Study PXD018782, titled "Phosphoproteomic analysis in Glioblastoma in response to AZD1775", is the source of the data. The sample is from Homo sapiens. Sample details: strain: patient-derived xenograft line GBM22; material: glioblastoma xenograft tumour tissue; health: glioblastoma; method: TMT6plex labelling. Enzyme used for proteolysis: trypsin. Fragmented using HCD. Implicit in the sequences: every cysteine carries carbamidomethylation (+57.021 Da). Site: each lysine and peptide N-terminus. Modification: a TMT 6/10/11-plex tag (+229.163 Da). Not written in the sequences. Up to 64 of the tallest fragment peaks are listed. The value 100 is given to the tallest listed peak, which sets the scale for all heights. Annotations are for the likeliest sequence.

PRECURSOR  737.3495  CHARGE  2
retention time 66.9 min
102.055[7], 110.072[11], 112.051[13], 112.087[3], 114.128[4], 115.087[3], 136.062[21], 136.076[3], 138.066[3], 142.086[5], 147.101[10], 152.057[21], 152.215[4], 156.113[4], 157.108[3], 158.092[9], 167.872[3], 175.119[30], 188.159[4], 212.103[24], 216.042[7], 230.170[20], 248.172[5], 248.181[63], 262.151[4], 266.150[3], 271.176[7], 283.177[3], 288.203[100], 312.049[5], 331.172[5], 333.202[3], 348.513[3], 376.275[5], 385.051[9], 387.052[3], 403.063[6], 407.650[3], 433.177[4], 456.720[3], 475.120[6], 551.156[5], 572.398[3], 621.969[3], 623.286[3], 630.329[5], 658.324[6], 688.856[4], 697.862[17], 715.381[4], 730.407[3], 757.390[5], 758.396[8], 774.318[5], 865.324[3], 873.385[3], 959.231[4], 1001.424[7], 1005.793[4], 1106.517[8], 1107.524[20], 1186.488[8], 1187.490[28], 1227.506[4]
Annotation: -
Proposed sequence: no confident match